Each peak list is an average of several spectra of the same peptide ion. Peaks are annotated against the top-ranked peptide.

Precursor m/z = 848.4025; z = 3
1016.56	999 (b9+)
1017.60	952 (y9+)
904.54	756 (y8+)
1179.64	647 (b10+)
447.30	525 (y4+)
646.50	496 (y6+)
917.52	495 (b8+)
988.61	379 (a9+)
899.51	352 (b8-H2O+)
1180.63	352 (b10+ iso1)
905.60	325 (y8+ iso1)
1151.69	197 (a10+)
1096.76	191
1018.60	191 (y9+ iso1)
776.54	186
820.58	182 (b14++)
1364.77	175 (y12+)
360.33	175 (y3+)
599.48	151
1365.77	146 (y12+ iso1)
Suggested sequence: ERLTSENSVYMSELEEAQSNVK (fairly confident)
Matched intensity: 93%
Backbone bonds with an ion: 8 of 21
Stretches of unproven order: E1-S8, M11-E13, A17-Q18, N20-K22

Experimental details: Organism: Zea mays. Fragmentation method: HCD. Expect fragment mass errors of up to 0.5 m/z.